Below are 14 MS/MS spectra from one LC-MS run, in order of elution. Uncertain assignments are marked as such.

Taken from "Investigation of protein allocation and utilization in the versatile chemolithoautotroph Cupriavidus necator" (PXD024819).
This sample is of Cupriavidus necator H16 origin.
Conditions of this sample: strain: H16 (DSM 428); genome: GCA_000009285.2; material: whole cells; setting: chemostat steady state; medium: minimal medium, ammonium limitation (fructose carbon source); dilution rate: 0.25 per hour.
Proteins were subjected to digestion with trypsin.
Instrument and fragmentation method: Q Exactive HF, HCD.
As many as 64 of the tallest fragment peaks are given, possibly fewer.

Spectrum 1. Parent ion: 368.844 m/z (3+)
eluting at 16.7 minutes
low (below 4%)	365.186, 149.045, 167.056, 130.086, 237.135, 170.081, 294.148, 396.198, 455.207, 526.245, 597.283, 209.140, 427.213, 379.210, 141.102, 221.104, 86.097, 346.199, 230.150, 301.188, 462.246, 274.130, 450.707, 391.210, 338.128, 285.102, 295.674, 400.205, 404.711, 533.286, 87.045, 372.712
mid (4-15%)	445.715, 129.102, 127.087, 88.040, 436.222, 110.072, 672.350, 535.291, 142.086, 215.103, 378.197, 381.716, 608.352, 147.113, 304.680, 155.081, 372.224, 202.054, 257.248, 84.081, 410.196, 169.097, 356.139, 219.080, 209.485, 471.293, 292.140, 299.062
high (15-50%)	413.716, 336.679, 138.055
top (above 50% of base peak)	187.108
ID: MAHSVADVM[+15.9949]K [uncertain] or M[+15.9949]AHSVADVMK [outside chance]
The peaks do not settle the modification site.
Annotation for the first candidate: 129.10 -> y1-H2O, 88.04 -> imm. D, 110.07 -> imm. H, 147.11 -> y1, 84.08 -> imm. K-NH3, 130.09 -> y1-NH3, 294.15 -> y2, 526.25 -> b5, 597.28 -> b6, 230.15 -> y2-CH4SO

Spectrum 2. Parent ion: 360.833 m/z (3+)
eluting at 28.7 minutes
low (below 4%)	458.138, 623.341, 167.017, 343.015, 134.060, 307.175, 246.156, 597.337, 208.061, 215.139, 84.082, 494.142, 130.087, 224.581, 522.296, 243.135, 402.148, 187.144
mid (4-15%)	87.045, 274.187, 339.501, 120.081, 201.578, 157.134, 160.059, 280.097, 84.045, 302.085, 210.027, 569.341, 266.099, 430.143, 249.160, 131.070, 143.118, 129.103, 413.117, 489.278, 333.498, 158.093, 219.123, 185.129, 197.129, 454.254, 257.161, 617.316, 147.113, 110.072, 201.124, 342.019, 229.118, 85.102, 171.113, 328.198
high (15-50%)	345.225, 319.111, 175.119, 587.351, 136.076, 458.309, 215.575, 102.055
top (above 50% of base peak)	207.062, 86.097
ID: no confident match

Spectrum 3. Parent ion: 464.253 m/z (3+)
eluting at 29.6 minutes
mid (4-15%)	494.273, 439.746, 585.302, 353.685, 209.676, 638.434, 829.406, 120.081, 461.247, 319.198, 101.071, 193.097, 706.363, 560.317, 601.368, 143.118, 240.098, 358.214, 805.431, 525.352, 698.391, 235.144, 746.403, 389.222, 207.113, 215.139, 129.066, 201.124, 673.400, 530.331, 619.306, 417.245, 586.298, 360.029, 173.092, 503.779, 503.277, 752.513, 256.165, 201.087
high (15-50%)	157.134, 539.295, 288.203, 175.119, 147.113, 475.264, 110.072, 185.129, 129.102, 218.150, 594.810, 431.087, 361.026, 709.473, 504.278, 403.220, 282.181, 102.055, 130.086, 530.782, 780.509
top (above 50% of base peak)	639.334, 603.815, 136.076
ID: LAEQAYAEALRR [secure]
Molecular formula: C60H99N19O19
Theoretical neutral mass: 1389.7365 Da
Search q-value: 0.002
From protein: TPR repeat (H16_A1220, Q0KCB0)
Location: 176-187
Species: Cupriavidus necator
Annotation: 639.33 -> y11 2+, 603.82 -> y10 2+, 136.08 -> imm. Y, 157.13 -> a2, 539.30 -> y9 2+, 175.12 -> y1, 475.26 -> y8 2+, 185.13 -> b2, 594.81 -> y10-H2O 2+, 102.06 -> imm. E, 530.78 -> y9-NH3 2+, 439.75 -> y7 2+, 101.07 -> imm. Q, 358.21 -> y6 2+, 698.39 -> y6-NH3, 173.09 -> int(AE-CO), 201.09 -> int(AE)
Probably mixed in: VRHPSEVLSVGQEITAK/4 at m/z 463.26, with 147.11 -> y1, 218.15 -> y2, 319.20 -> y3, 706.36 -> b6, 746.40 -> y7, 805.43 -> b7

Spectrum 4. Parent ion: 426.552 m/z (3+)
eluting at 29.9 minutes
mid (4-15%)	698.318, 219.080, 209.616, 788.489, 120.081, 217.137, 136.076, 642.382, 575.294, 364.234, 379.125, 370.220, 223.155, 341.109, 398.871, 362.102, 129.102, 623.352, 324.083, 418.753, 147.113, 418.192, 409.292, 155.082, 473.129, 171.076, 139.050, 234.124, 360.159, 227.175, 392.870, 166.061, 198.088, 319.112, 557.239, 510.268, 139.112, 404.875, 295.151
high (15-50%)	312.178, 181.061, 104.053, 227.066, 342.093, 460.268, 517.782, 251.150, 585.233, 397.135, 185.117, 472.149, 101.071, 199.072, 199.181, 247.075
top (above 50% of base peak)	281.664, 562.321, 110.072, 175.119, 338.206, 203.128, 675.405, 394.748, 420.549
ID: unassigned

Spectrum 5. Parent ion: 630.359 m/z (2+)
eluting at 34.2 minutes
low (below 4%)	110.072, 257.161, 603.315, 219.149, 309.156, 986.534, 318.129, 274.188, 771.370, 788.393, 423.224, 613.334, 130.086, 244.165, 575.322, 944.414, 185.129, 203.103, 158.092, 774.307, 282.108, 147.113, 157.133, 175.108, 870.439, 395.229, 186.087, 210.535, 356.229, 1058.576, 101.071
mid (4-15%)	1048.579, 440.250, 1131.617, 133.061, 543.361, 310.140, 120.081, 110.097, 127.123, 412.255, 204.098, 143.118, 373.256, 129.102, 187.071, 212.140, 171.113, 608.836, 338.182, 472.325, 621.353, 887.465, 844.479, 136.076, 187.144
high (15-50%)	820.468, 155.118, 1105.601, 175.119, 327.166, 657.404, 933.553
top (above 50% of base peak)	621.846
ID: none found

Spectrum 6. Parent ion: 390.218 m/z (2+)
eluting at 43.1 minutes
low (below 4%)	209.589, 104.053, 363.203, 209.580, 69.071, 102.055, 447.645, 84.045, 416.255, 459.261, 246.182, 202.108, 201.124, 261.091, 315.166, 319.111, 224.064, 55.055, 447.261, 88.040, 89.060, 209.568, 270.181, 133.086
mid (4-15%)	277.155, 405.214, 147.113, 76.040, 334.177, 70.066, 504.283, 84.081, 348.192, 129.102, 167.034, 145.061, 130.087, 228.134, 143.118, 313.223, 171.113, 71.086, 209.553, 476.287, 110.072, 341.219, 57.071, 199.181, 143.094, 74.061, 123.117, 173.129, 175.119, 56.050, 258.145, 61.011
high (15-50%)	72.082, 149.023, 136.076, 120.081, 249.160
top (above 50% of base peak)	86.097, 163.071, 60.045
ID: no reliable match

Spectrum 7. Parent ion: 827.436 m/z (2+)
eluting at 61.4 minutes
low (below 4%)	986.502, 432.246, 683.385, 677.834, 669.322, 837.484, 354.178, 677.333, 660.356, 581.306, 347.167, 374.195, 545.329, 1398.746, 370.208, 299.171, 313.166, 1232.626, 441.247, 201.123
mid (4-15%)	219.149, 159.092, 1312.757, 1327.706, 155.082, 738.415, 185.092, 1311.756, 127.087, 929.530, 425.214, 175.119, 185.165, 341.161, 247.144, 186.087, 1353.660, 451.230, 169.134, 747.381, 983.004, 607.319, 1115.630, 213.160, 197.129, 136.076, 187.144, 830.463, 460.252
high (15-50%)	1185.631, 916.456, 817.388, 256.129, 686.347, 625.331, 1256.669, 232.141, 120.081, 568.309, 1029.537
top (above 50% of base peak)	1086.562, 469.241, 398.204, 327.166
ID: unidentified

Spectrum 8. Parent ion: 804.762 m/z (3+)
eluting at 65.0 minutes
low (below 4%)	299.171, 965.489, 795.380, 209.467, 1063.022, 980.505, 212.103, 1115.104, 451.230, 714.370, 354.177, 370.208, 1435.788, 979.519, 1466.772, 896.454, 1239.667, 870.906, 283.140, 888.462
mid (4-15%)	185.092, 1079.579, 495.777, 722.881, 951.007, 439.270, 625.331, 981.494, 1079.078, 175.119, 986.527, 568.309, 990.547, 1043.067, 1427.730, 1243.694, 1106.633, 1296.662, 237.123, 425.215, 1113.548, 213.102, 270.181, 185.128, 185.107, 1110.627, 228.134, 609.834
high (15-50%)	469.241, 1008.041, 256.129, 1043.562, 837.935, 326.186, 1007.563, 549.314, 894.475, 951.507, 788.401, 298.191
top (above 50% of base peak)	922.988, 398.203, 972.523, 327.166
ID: no peptide assigned

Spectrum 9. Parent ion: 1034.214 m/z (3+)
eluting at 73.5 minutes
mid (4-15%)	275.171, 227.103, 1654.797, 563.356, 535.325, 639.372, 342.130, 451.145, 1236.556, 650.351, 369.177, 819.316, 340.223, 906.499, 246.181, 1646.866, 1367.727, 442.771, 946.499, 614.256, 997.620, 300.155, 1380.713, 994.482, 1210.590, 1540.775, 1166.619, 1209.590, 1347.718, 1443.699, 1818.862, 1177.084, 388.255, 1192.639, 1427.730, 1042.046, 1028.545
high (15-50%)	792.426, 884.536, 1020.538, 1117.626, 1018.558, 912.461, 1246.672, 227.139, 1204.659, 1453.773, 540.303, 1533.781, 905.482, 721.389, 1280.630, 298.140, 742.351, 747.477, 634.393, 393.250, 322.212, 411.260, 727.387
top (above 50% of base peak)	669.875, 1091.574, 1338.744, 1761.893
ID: unidentified

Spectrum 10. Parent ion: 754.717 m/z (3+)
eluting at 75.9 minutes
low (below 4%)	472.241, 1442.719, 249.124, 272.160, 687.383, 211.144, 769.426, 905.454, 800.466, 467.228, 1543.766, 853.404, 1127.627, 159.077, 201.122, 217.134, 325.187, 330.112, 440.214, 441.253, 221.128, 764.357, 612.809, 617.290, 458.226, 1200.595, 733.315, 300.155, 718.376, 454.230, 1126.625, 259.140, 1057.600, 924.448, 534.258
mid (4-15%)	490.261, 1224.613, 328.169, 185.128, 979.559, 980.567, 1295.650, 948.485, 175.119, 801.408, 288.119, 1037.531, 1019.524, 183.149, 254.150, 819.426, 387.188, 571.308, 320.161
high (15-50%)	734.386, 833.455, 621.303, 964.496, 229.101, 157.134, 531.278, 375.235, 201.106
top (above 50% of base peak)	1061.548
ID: no peptide assigned

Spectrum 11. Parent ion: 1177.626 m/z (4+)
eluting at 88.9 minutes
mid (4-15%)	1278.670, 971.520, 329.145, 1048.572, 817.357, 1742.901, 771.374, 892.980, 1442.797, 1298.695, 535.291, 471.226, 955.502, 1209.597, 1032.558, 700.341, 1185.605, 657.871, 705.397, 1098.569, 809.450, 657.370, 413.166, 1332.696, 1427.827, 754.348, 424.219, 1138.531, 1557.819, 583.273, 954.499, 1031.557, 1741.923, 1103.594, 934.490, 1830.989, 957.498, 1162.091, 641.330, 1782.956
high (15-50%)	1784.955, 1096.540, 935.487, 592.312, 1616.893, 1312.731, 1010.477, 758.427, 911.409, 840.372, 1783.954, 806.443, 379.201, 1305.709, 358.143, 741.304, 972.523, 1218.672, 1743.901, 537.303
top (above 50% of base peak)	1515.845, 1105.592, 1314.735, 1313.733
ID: unknown

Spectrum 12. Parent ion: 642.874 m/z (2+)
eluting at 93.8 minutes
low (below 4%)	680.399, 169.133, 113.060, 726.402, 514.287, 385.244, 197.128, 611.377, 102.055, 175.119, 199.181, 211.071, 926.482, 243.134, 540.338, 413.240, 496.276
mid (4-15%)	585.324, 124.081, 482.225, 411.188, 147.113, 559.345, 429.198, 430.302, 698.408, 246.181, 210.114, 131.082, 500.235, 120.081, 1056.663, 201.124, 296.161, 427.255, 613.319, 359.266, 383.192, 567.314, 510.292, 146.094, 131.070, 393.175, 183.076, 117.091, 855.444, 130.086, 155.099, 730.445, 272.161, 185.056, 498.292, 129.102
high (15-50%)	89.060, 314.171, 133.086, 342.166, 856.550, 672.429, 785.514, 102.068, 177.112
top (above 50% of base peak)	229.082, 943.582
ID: ELADLARAAAKR [outside chance]
Annotation: 314.17 -> b3, 856.55 -> y8, 672.43 -> y6, 585.32 -> a6, 411.19 -> b4-H2O, 429.20 -> b4, 296.16 -> b3-H2O, 613.32 -> b6, 102.06 -> a1, 175.12 -> y1, 243.13 -> b2

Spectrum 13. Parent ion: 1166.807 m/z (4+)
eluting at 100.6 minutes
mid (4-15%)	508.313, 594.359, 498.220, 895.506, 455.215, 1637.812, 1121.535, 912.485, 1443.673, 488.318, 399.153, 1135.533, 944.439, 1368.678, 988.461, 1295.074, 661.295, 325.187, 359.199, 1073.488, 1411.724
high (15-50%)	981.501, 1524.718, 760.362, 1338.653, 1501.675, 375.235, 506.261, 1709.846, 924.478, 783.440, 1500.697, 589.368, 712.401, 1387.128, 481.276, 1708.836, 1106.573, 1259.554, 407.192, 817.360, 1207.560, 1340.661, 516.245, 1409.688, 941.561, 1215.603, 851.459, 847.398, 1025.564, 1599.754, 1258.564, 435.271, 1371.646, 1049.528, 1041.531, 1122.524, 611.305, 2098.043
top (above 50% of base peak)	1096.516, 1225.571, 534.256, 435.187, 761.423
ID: no reliable match

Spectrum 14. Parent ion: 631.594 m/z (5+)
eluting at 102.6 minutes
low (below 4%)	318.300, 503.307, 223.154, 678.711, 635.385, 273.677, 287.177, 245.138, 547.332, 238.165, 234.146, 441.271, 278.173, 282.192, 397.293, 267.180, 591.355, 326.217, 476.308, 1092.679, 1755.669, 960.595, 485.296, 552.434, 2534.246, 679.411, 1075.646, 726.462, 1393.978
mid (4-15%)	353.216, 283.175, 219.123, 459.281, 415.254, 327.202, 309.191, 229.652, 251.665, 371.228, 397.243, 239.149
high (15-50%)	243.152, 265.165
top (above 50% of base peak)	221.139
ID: no confident match